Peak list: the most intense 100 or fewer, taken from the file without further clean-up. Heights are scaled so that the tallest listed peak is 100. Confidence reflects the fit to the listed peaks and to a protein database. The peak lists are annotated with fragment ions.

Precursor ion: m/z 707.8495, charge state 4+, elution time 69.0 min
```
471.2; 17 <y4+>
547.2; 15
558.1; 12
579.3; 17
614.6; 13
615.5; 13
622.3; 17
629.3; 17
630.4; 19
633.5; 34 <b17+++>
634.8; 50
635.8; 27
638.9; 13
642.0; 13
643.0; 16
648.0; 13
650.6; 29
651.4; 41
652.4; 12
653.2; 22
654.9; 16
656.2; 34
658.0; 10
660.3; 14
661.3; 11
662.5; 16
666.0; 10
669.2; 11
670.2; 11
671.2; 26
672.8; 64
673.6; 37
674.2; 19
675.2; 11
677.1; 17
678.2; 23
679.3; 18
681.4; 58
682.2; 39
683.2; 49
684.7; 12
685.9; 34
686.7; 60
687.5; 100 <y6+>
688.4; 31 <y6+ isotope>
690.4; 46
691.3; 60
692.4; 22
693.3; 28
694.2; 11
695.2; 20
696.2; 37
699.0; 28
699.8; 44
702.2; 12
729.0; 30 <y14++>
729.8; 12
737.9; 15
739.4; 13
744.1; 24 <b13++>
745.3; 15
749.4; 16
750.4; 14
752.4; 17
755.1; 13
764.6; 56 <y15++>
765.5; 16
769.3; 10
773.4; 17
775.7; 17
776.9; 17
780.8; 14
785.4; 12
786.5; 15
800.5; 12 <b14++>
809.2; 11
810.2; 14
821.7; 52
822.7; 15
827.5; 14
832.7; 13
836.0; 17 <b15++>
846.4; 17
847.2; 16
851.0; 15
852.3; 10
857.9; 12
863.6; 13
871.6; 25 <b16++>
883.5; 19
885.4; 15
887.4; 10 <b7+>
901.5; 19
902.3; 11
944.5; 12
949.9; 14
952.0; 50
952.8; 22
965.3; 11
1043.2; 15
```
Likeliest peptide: C(cam)DRVDQLTAQLADLAARGEGESPQAR picked at isotope +1
Confidence in the match: 85%
Also possible: something unlisted (15%)
Explained intensity: 16%
Bonds covered: 10 of 25
Neutral mass: 2827.369 Da (M+1 peak)
Residues whose order the peaks leave open: C1-L7, T8-L11, G18-G20, E21-S22, P23-R26

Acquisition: Proteins were digested with trypsin. The peptide ions were fragmented by CID. Fragment masses are of low resolution, good to about 0.5 m/z.